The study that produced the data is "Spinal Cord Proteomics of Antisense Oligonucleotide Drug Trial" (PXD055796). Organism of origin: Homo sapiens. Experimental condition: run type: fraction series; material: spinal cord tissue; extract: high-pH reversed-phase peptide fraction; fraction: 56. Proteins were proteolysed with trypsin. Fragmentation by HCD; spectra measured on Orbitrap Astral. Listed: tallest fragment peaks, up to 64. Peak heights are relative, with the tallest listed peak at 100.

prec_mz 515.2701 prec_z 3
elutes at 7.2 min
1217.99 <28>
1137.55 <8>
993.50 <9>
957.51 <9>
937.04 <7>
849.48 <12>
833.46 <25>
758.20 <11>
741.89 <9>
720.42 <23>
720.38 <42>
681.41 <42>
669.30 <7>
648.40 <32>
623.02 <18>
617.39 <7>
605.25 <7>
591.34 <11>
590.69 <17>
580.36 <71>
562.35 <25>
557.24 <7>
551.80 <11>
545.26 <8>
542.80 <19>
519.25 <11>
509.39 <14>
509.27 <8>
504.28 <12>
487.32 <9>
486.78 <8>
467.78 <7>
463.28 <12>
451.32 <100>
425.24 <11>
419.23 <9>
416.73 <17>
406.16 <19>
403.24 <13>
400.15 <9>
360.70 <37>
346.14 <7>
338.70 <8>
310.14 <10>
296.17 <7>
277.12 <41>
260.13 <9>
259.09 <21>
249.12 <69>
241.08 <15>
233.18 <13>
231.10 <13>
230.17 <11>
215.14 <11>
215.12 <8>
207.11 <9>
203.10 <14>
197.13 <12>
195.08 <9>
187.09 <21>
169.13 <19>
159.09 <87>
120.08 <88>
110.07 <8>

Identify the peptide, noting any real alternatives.
FEELSAWTEK[TMTpro]
Est. probability: 99%

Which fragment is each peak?
  120.08 imm F
  159.09 imm W
  203.10 TE-CO internal
  231.10 TE internal
  241.08 EE-H2O internal
  249.12 a2
  259.09 EE internal
  277.12 b2
  406.16 b3
  425.24 y4-H2O++
  451.32 y1
  504.28 y6-H2O++
  509.27 precursor-H2O+++
  519.25 b4
  562.35 y2-H2O
  580.36 y2
  681.41 y3
  849.48 y4-H2O

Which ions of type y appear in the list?
y1, y2 and y3.